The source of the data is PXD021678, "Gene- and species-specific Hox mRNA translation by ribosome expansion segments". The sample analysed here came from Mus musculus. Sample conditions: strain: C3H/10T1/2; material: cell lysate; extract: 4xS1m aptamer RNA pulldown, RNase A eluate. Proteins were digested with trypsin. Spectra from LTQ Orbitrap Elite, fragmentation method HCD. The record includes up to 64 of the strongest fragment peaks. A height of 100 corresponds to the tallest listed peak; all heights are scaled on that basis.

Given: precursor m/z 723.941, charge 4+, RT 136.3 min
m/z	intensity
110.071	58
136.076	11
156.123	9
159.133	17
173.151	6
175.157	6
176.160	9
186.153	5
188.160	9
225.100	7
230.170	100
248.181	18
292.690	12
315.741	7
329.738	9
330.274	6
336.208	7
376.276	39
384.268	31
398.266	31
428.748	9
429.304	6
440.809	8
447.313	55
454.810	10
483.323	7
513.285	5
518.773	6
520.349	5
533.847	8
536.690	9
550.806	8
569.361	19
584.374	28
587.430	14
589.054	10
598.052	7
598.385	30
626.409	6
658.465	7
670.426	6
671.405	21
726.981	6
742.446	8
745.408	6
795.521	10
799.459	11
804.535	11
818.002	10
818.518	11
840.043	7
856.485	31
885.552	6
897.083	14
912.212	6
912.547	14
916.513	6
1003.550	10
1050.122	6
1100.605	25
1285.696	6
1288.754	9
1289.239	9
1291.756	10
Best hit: (tmt)-K(tmt)AHLGTALK(tmt)ANPFGGASHAK(tmt)
ID confidence: high, 99%
Molecular formula: C120[13C]16H222N32[15N]4O32
Monoisotopic mass: 2891.7269 Da
Bonds covered: 18 of 19
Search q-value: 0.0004
From protein: Small ribosomal subunit protein uS12 (Rps23, P62267)
Protein positions: 29-48
Order not fixed by the main ion series: L8-K9
Ions assigned:
- y1, 376.276
- y2, 447.313
- y3, 584.374
- y3²⁺, 292.690
- y4, 671.405
- y4²⁺, 336.208
- y5, 742.446
- y6, 799.459
- y7, 856.485
- y7²⁺, 428.748
- y8, 1003.550
- y9, 1100.605
- y9²⁺, 550.806
- y11, 1285.696
- b1, 587.430
- b2, 658.465
- b2²⁺, 329.738
- b3, 795.521
- b3²⁺, 398.266
- b4²⁺, 454.810
- b5²⁺, 483.323
- b6²⁺, 533.847
- b7²⁺, 569.361
- b9²⁺, 804.535
- b9³⁺, 536.690
- b10²⁺, 840.043
- b11²⁺, 897.083
- b11³⁺, 598.385
- y2-H2O, 429.304
- int. SH, 225.100
- imm. H, 110.071
- cleaved tag, 230.170